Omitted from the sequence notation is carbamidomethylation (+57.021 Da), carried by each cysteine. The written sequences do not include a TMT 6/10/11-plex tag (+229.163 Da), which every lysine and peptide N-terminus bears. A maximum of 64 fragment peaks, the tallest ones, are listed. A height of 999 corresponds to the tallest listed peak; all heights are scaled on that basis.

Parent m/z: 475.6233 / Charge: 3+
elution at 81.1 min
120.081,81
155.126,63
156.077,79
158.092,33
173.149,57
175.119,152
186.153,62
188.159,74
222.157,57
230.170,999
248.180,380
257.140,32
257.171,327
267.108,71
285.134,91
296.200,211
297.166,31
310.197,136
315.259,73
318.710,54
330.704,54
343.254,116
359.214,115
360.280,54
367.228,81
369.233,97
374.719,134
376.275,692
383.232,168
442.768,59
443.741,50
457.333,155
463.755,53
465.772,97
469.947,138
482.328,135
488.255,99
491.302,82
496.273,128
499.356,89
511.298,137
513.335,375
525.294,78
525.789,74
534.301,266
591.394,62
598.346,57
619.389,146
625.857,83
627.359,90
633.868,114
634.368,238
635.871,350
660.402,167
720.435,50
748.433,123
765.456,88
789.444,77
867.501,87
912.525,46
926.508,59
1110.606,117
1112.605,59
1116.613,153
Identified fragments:
230.170,cleaved tag
376.275,y1
513.335,y2
257.171,y2++
383.232,b4++
660.402,y3
619.389,b3-NH3
469.947,precursor-NH3+++
310.197,b3-NH3++
482.328,b2-NH3
374.719,b4-NH3++
748.433,b4-NH3
343.254,b1
499.356,b2
765.456,b4
120.081,Imm-F
525.294,b6++
789.444,y4
315.259,a1
926.508,y5
318.710,b3++
330.704,y3++
463.755,y5++
912.525,b5
Candidate: LRHEFHK
Match confidence: 0.99
Chemical formula: C60[13C]8H107N17[15N]2O14; Bonds covered: 6 of 6; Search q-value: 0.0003

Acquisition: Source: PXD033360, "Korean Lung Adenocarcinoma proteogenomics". Sample organism: Homo sapiens. Sample conditions: material: lung tissue; clinical group: never-smoker lung adenocarcinoma without EGFR or ALK alteration; extract: tryptic peptides, high-pH reversed-phase fraction, global proteome; fraction: 12. The digesting enzyme was trypsin. Run on Q Exactive, fragmented with HCD.